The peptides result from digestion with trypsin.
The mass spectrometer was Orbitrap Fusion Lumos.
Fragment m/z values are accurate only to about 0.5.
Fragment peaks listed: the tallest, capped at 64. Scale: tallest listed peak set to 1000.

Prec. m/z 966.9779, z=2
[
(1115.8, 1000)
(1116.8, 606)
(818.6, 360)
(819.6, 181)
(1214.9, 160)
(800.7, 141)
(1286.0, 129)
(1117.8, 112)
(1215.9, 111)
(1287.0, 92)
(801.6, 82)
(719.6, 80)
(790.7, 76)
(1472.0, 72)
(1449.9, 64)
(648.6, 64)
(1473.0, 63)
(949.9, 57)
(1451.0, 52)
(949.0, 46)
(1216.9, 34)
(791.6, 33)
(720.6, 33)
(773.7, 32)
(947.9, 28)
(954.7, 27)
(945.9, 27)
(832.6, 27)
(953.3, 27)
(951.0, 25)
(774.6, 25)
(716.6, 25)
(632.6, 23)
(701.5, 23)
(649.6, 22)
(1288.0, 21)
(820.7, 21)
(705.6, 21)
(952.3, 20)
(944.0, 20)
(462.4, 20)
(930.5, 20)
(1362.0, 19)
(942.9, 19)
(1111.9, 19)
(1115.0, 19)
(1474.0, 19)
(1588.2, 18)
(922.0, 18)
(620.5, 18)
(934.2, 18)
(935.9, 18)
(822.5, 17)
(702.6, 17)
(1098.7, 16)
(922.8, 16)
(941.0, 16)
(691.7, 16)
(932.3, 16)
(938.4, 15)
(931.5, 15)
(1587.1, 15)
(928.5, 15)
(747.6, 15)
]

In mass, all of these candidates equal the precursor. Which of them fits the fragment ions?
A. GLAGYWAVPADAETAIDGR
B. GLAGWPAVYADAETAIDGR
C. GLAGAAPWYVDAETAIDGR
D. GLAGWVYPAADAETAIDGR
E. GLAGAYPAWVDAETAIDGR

The answer is A.

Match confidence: almost certain
Ions assigned: 632.6 [y6] | 648.6 [b6] | 649.6 [b6 13C] | 701.5 [b7-H2O] | 719.6 [b7] | 720.6 [b7 13C] | 790.7 [a8] | 800.7 [b8-H2O] | 801.6 [b8-H2O 13C] | 818.6 [b8] | 819.6 [b8 13C] | 832.6 [y8] | 1115.8 [y11] | 1116.8 [y11 13C] | 1214.9 [y12] | 1215.9 [y12 13C] | 1286.0 [y13] | 1287.0 [y13 13C] | 1472.0 [y14] | 1473.0 [y14 13C]